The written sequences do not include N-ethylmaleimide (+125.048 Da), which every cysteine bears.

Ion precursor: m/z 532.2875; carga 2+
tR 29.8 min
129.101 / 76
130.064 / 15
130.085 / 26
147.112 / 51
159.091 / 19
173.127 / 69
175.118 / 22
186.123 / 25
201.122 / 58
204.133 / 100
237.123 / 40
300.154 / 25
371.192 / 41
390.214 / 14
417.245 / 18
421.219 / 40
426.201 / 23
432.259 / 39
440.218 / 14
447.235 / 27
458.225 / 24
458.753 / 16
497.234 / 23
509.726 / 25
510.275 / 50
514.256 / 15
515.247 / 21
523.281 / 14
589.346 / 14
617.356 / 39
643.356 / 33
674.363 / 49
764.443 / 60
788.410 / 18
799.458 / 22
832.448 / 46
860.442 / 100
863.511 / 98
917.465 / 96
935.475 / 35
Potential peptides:
- TYRPVGWGK (confidence 0.99)
Calculated mass: 1062.5611 Da | Precursor error: -0.6 ppm | Explained intensity: 51% | Bond coverage: 6 of 8 | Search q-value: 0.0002 | Precursor neutral mass: 1062.560 Da | Termini: one end was not made by the enzyme | Residues whose order the peaks leave open: T1-Y2, P4-V5
Peaks accounted for: 129.101: y(1)-H2O | 130.085: y(1)-NH3 | 147.112: y(1) | 159.091: W immonium | 186.123: y(2)-H2O | 204.133: y(2) | 237.123: a(2) | 390.214: y(3) | 421.219: b(3) | 447.235: y(4) | 523.281: prec-H2O++ | 643.356: y(6) | 674.363: b(6) | 799.458: y(7) | 832.448: a(7) | 860.442: b(7) | 917.465: b(8)

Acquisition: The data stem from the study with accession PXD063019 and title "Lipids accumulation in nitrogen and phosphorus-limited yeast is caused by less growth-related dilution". Organisms in this study: Yarrowia lipolytica and Rhodotorula toruloides. Conditions of this sample: strain: IFO0880; material: cells; method: label-free data-dependent acquisition, Orbitrap Fusion Lumos. The digesting enzyme was trypsin. Ion dissociation was performed by HCD.